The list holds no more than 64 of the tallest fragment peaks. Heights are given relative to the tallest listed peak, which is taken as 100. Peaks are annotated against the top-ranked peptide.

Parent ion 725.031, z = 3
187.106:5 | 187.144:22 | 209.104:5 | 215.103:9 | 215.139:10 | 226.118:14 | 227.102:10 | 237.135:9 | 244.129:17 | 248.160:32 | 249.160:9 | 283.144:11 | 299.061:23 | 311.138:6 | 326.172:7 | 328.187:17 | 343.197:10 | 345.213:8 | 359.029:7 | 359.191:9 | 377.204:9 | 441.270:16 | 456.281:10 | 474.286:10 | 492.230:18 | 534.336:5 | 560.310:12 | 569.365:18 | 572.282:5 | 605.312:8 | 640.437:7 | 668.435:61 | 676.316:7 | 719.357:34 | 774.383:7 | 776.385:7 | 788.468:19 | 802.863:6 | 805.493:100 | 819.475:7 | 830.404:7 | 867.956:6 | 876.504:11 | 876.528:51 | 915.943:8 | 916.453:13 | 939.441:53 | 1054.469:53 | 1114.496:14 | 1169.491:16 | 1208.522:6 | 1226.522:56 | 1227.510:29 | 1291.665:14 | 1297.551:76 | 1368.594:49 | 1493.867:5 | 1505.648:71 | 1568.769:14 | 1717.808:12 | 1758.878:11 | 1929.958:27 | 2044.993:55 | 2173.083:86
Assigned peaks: [(248.16, "y2 +TK"), (377.20, "y3 +E"), (492.23, "y4 +D"), (605.31, "y5 +I"), (719.36, "y6 +N"), (939.44, "y8 +GY"), (1054.47, "y9 +D"), (1169.49, "y10 +N[Deamidated]"), (1226.52, "y11 +G"), (1297.55, "y12 +A"), (1368.59, "y13 +A"), (1505.65, "y14 +H"), (802.86, "y15^2+ +V"), (1717.81, "y16 +I"), (915.94, "y17^2+ +L"), (1929.96, "y18 +V"), (2044.99, "y19 +D"), (244.13, "b2 +KD"), (343.20, "b3 +V"), (456.28, "b4 +L"), (569.37, "b5 +I"), (668.44, "b6 +V"), (805.49, "b7 +H"), (876.53, "b8 +A"), (474.29, "b9^2+ +A"), (560.31, "b11^2+ +GN[Deamidated]"), (1291.67, "b13 +DG"), (1568.77, "b15 +YN"), (359.19, "y3-18"), (226.12, "b2-18"), (227.10, "b2-17"), (326.17, "b3-17"), (788.47, "b7-17"), (640.44, "a6"), (2173.08, "precursor"), (187.11, "internal DV-28"), (209.10, "internal HA"), (215.10, "internal DV"), (237.14, "internal VH"), (328.19, "internal DVL"), (441.27, "internal DVLI")]
Likeliest peptide: KDVLIVHAAGN[Deamidated]DGYNIDETK (confident, 99%)
Modified residues: deamidation on N11
Calculated mass: 2172.0699 Da
Neutral mass: 2172.071 Da

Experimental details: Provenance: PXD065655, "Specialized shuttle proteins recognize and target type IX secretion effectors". The material is from Flavobacterium johnsoniae. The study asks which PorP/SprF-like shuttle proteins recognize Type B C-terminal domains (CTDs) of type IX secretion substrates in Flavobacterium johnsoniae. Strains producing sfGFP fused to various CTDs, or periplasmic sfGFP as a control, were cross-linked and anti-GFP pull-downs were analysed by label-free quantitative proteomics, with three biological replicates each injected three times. Recorded for this sample: strain: CJ1827 (streptomycin-resistant derivative of ATCC 17061); material: cell lysate; medium: Casitone Yeast Extract (CYE); extract: anti-GFP co-immunoprecipitation after DSSO cross-linking. The protease used was trypsin. Acquisition was done on Q Exactive Plus. Fragment peaks have been charge-reduced to 1+ wherever their charge could be determined.